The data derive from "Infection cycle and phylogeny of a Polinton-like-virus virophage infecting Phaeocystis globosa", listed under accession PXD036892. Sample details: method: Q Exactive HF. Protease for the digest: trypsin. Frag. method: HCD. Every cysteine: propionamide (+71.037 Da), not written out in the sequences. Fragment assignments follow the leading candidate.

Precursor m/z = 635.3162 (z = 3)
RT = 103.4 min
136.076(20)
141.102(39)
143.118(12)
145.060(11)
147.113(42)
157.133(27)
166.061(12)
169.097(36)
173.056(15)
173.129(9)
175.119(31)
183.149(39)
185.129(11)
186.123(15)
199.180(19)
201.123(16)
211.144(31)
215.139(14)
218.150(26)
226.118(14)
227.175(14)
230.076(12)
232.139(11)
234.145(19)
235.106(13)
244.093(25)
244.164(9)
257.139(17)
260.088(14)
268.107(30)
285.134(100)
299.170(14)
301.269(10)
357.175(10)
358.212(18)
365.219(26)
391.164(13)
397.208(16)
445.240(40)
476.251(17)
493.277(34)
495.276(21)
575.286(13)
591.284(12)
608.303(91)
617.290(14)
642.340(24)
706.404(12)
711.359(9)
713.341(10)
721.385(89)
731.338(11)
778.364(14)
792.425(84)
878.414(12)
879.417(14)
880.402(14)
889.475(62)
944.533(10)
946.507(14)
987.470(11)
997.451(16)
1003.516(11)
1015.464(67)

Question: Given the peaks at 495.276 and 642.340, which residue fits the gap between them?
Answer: With a residue mass of 147.068, phenylalanine (F) matches the gap of 147.064.

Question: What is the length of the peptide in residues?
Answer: Its length is 18 residues.

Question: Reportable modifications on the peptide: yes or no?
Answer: Negative.

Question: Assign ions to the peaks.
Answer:
m/z 147.113: y1 +K
m/z 218.150: y2 +A
m/z 365.219: y3 +F
m/z 493.277: y4 +Q
m/z 608.303: y5 +D
m/z 721.385: y6 +I
m/z 792.425: y7 +A
m/z 889.475: y8 +P
m/z 445.240: y8^2
m/z 946.507: y9 +G
m/z 1003.516: y10 +G
m/z 285.134: b2 +FH
m/z 495.276: b4 +PL
m/z 642.340: b5 +F
m/z 1015.464: b10
m/z 879.417: b17^2
m/z 201.123: y2-17
m/z 476.251: y4-17
m/z 711.359: b6-18
m/z 997.451: b10-18
m/z 257.139: a2
m/z 987.470: a10
m/z 141.102: int. PA-28
m/z 145.060: int. SG
m/z 157.133: int. AI-28
m/z 169.097: int. PA
m/z 173.056: int. GD
m/z 183.149: int. PL-28
m/z 185.129: int. AI
m/z 211.144: int. PL
m/z 226.118: int. GPA
m/z 230.076: int. GDG
m/z 235.106: int. FS
m/z 244.093: int. DQ
m/z 260.088: int. SGD
m/z 357.175: int. IDQ
m/z 358.212: int. PLF
m/z 391.164: int. DQF
m/z 397.208: int. PAID
m/z 617.290: int. PLFSGD

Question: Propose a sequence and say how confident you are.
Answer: FHPLFSGDGGPAIDQFAK [confident]